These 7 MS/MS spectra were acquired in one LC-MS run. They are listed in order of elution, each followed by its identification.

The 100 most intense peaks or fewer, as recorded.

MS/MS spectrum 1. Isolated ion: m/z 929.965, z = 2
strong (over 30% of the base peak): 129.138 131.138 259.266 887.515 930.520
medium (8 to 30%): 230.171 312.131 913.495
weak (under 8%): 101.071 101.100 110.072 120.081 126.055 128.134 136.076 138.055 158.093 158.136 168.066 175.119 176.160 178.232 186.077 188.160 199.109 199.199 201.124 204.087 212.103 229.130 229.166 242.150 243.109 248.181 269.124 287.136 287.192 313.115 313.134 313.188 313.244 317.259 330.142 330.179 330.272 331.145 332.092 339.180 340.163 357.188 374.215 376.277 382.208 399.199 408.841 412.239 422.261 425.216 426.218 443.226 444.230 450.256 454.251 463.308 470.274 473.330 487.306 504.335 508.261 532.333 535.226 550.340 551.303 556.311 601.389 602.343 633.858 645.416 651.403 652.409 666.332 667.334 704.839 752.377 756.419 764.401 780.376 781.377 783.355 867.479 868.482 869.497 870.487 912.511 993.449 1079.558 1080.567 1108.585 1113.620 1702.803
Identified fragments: 376.28 = y1+ | 504.34 = y2+ | 651.40 = y3+ | 867.48 = y5+ | 1079.56 = y7+ | 287.19 = b1+ | 450.26 = b2+ | 551.30 = b3+ | 666.33 = b4+ | 780.38 = b5+ | 487.31 = y2-NH3+ | 422.26 = a2+ | 752.38 = a5+ | 101.07 = immonium Q | 120.08 = immonium F | 136.08 = immonium Y | 230.17 = cleaved tag | 128.13 = reporter ion | 129.14 = reporter ion | 131.14 = reporter ion | 652.41 = y3+ M+1 | 667.33 = b4+ M+1 | 781.38 = b5+ M+1 | 868.48 = y5+ M+1
Putative peptide: [TMT6plex]-GYTDNPDSEFQK[TMT6plex], probability 0.90
Modified residues: a TMT 6/10/11-plex tag on the N-terminus and a TMT 6/10/11-plex tag on K12; Bonds covered: 9 of 11; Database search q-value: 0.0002

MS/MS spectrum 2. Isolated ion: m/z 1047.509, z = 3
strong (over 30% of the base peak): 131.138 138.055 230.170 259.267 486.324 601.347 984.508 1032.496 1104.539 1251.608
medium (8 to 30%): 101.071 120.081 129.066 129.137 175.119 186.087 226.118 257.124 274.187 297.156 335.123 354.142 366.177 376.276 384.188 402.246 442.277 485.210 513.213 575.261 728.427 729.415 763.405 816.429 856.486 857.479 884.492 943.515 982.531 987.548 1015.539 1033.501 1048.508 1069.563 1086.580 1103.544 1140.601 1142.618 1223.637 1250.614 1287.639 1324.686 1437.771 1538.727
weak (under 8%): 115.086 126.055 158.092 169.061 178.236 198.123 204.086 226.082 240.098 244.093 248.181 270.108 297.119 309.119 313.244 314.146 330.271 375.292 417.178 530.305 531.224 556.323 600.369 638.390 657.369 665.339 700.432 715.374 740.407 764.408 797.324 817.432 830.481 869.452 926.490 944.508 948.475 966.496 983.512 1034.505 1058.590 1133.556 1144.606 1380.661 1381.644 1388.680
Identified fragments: 175.12 = y1+ | 274.19 = y2+ | 402.25 = y3+ | 530.31 = y4+ | 601.35 = y5+ | 1104.54 = y10+ | 1251.61 = y11+ | 1380.66 = y12+ | 1538.73 = y14+ | 158.09 = y1-NH3+ | 869.45 = b6-NH3+ | 101.07 = immonium Q | 120.08 = immonium F | 230.17 = cleaved tag | 129.14 = reporter ion | 131.14 = reporter ion
Putative peptide: [TMT6plex]-QNQQSAAGQQGQFGTEFASETDAQQVR, probability 0.90
Modified residues: a TMT 6/10/11-plex tag on the N-terminus; Bonds covered: 9 of 26; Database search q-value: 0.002

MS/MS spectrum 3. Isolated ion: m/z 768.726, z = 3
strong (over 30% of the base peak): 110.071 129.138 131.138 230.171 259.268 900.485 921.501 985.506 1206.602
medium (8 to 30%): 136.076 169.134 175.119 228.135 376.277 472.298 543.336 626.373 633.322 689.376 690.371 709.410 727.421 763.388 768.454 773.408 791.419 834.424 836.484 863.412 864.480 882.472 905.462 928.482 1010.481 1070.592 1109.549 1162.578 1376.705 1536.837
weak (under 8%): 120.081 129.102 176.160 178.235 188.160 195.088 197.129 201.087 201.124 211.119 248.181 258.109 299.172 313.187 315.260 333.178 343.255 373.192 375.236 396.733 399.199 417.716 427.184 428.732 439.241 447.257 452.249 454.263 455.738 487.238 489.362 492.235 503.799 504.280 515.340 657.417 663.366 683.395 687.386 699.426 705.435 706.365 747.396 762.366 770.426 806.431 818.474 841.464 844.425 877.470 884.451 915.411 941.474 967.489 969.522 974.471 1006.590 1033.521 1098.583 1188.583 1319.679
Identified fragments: 175.12 = y1+ | 375.24 = y3+ | 504.28 = y4+ | 633.32 = y5+ | 762.37 = y6+ | 863.41 = y7+ | 1010.48 = y8+ | 1109.55 = y9+ | 1206.60 = y10+ | 1319.68 = y11+ | 1376.71 = y12+ | 343.26 = b1+ | 472.30 = b2+ | 543.34 = b3+ | 690.37 = b4+ | 791.42 = b5+ | 928.48 = b6+ | 985.51 = b7+ | 1098.58 = b8+ | 1188.58 = y10-H2O+ | 626.37 = b4-CH4SO+ | 727.42 = b5-CH4SO+ | 773.41 = b5-H2O+ | 864.48 = b6-CH4SO+ | 455.74 = b6-H2O++ | 921.50 = b7-CH4SO+ | 967.49 = b7-H2O+ | 315.26 = a1+ | 515.34 = a3+ | 900.49 = a6+ | 1070.59 = a8+ | 747.40 = precursor-CH4SO+++ | 110.07 = immonium H | 120.08 = immonium F | 230.17 = cleaved tag | 129.14 = reporter ion | 131.14 = reporter ion
Putative peptide: [TMT6plex]-LEAM[Oxidation]THGIPVFTEEETVR, probability 0.99
Modified residues: a TMT 6/10/11-plex tag on the N-terminus and oxidation on M4; Bonds covered: 16 of 17; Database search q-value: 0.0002

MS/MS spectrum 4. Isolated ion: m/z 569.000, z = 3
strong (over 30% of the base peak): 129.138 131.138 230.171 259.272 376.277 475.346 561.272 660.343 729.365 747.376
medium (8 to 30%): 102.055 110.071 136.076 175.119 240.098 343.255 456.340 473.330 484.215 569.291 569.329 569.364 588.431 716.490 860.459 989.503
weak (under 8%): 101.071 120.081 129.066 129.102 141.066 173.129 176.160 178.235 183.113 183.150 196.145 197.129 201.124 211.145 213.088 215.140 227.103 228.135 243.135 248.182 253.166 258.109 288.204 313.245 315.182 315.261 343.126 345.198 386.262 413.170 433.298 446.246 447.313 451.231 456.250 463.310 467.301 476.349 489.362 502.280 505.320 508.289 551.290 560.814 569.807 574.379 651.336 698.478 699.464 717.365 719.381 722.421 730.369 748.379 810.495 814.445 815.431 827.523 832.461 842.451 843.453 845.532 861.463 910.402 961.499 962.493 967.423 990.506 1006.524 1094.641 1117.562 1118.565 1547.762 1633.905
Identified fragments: 376.28 = y1+ | 475.35 = y2+ | 588.43 = y3+ | 716.49 = y4+ | 845.53 = y5+ | 345.20 = b1+ | 446.25 = b2+ | 561.27 = b3+ | 660.34 = b4+ | 747.38 = b5+ | 860.46 = b6+ | 989.50 = b7+ | 1117.56 = b8+ | 698.48 = y4-H2O+ | 699.46 = y4-NH3+ | 827.52 = y5-H2O+ | 729.37 = b5-H2O+ | 842.45 = b6-H2O+ | 719.38 = a5+ | 832.46 = a6+ | 173.13 = internal SI-CO | 183.11 = internal SI-H2O | 201.12 = internal SI | 215.14 = internal IE-CO | 240.10 = internal EQ-H2O | 243.14 = internal IE | 258.11 = internal EQ | 101.07 = immonium Q | 102.06 = immonium E | 230.17 = cleaved tag | 129.14 = reporter ion | 131.14 = reporter ion | 476.35 = y2+ M+1 | 730.37 = b5-H2O+ M+1 | 748.38 = b5+ M+1 | 843.45 = b6-H2O+ M+1 | 861.46 = b6+ M+1 | 990.51 = b7+ M+1 | 1118.57 = b8+ M+1
Putative peptide: [TMT6plex]-DTDVSIEQIVK[TMT6plex], probability 0.99
Modified residues: a TMT 6/10/11-plex tag on the N-terminus and a TMT 6/10/11-plex tag on K11; Bonds covered: 10 of 10; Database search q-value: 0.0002

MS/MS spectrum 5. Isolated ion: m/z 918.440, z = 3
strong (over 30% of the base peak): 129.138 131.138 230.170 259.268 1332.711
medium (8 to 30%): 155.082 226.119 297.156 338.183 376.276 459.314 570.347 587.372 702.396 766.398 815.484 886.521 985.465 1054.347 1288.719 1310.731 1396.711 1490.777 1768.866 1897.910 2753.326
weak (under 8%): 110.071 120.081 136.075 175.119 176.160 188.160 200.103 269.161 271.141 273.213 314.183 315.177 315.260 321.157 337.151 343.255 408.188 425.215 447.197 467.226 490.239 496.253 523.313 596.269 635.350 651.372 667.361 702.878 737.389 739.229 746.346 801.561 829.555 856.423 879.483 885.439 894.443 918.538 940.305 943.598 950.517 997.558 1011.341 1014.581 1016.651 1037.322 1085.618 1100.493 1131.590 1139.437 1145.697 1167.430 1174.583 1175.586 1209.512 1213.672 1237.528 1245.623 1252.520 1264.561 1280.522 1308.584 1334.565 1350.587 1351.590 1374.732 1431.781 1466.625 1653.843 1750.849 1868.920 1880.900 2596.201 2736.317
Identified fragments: 175.12 = y1+ | 338.18 = y2+ | 467.23 = y3+ | 596.27 = y4+ | 856.42 = y6+ | 985.47 = y7+ | 1100.49 = y8+ | 1350.59 = y10+ | 343.26 = b1+ | 829.56 = b3+ | 943.60 = b4+ | 1288.72 = b7+ | 1490.78 = b9+ | 1653.84 = b10+ | 1768.87 = b11+ | 1897.91 = b12+ | 321.16 = y2-NH3+ | 1750.85 = b11-H2O+ | 1880.90 = b12-NH3+ | 315.26 = a1+ | 801.56 = a3+ | 2753.33 = precursor+ | 120.08 = immonium F | 136.08 = immonium Y | 230.17 = cleaved tag | 129.14 = reporter ion | 131.14 = reporter ion | 1351.59 = y10+ M+1
Putative peptide: [TMT6plex]-IK[TMT6plex]ENTEDDSYDEFLEEYR, probability 0.99
Modified residues: a TMT 6/10/11-plex tag on the N-terminus and a TMT 6/10/11-plex tag on K2; Bonds covered: 13 of 17; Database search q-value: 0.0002

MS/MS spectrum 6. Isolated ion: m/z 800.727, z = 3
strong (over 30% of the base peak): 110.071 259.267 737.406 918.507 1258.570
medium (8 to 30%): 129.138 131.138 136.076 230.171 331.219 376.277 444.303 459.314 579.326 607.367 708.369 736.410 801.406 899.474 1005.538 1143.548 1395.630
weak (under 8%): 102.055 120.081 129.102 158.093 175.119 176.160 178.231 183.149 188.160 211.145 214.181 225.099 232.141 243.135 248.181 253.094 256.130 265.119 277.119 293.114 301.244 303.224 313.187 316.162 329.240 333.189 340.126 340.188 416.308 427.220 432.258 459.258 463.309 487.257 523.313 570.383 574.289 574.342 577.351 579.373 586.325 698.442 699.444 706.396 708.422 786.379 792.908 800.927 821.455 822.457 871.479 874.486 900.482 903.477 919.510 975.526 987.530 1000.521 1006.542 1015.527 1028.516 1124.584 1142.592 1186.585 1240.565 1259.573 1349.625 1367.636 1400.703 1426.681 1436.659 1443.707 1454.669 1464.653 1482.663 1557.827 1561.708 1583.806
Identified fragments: 175.12 = y1+ | 232.14 = y2+ | 333.19 = y3+ | 432.26 = y4+ | 579.33 = y5+ | 708.37 = y6+ | 821.46 = y7+ | 918.51 = y8+ | 1005.54 = y9+ | 1142.59 = y10+ | 331.22 = b1+ | 444.30 = b2+ | 607.37 = b3+ | 736.41 = b4+ | 899.47 = b5+ | 1028.52 = b6+ | 1143.55 = b7+ | 1258.57 = b8+ | 1395.63 = b9+ | 1482.66 = b10+ | 158.09 = y1-NH3+ | 316.16 = y3-NH3+ | 987.53 = y9-H2O+ | 1124.58 = y10-H2O+ | 1240.57 = b8-H2O+ | 1464.65 = b10-H2O+ | 1561.71 = b11-H2O+ | 303.22 = a1+ | 416.31 = a2+ | 579.37 = a3+ | 871.48 = a5+ | 1000.52 = a6+ | 1367.64 = a9+ | 1454.67 = a10+ | 183.15 = internal PI-CO | 211.15 = internal PI | 225.10 = internal HS | 243.14 = internal IE | 253.09 = internal DH | 265.12 = internal YE-CO | 277.12 = internal EF | 293.11 = internal YE | 340.13 = internal DHS | 340.19 = internal PIE | 427.22 = internal SPIE | 487.26 = internal PIEF | 586.33 = internal PIEFV | 102.06 = immonium E | 110.07 = immonium H | 120.08 = immonium F | 136.08 = immonium Y | 230.17 = cleaved tag | 129.14 = reporter ion | 131.14 = reporter ion | 822.46 = y7+ M+1 | 900.48 = b5+ M+1 | 919.51 = y8+ M+1 | 1006.54 = y9+ M+1 | 1259.57 = b8+ M+1
Putative peptide: [TMT6plex]-TLYEYEDDHSPIEFVTGR, probability 0.99
Modified residues: a TMT 6/10/11-plex tag on the N-terminus; Bonds covered: 17 of 17; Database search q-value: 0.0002

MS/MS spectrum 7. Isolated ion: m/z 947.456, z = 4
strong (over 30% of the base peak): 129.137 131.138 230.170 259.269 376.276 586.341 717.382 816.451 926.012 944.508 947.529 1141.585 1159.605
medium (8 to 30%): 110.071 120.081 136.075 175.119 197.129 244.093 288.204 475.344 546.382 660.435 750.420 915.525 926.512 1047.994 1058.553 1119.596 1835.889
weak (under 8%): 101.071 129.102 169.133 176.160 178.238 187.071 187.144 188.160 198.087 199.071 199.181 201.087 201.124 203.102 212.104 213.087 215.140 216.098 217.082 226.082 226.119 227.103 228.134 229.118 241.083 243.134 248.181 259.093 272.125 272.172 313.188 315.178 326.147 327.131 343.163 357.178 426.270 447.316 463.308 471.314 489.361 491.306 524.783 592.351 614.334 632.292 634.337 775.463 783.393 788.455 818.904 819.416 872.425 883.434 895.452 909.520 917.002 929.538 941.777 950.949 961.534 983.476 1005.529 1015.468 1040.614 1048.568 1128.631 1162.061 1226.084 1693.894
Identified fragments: 175.12 = y1+ | 660.44 = y3+ | 775.46 = y4+ | 961.53 = y6+ | 1048.57 = y7+ | 524.78 = y7++ | 1119.60 = y8+ | 950.95 = y15++ | 1015.47 = y16++ | 471.31 = b2+ | 586.34 = b3+ | 717.38 = b4+ | 816.45 = b5+ | 944.51 = b6+ | 1058.55 = b7+ | 1159.61 = b8+ | 983.48 = y16-CH4SO++ | 1141.59 = b8-H2O+ | 788.46 = a5+ | 198.09 = internal ASG-H2O | 216.10 = internal ASG | 272.13 = internal AEA | 357.18 = internal IEN | 101.07 = immonium Q | 120.08 = immonium F | 230.17 = cleaved tag | 129.14 = reporter ion | 131.14 = reporter ion
Putative peptide: [TMT6plex]-LQDMVQNTIENIEEAEASM[Oxidation]EFASGEDK[TMT6plex]QR, probability 0.90
Modified residues: a TMT 6/10/11-plex tag on the N-terminus, oxidation on M19 and a TMT 6/10/11-plex tag on K27; Bonds covered: 15 of 28; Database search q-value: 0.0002

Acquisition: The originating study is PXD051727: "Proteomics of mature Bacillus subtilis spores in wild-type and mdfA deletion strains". The analysed material came from Bacillus subtilis PY79. Sample details: strain: PY79; material: mature spores; extract: high pH reversed-phase peptide fraction; fraction: 2. Enzyme used for proteolysis: trypsin. What were the spectra measured on? Orbitrap Fusion.